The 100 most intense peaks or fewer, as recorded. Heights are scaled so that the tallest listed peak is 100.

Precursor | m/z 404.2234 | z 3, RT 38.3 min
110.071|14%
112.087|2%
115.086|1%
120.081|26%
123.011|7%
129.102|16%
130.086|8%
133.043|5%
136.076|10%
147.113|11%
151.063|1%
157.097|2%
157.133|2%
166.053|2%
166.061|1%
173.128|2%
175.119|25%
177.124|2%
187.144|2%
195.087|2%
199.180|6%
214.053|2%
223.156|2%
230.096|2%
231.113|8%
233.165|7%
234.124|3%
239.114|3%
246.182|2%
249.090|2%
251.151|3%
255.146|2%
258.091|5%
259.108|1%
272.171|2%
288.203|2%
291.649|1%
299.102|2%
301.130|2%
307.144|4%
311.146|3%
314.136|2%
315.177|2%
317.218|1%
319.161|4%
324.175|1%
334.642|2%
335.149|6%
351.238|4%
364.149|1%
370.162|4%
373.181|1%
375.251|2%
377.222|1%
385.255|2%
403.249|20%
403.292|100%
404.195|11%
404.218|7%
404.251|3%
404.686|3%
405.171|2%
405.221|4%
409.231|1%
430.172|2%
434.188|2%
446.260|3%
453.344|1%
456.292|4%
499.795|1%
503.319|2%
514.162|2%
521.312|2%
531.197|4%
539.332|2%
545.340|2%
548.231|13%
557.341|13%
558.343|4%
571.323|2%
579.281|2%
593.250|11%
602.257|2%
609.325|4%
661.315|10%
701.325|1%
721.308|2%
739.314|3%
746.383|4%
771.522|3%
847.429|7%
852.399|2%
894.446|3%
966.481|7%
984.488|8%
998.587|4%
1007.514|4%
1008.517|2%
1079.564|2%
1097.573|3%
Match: LLHTHYEAVK [confident, 99%]
PTMs: none
Calculated monoisotopic mass: 1209.6506 Da
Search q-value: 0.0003
Precursor neutral mass: 1209.648 Da
Annotated peaks: 110.071 is immonium H, 129.102 is y1-H2O, 130.086 is y1-NH3, 136.076 is immonium Y, 147.113 is y1, 199.180 is a2, 246.182 is y2, 317.218 is y3, 364.149 is internal-YEA, 430.172 is internal-HYE, 446.260 is y4, 609.325 is y5, 746.383 is y6, 847.429 is y7, 894.446 is b7, 966.481 is y8-H2O, 984.488 is y8, 1079.564 is y9-H2O, 1097.573 is y9

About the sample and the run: Proteolytic enzyme: trypsin. For these measurements the instrument was Orbitrap Exploris 480.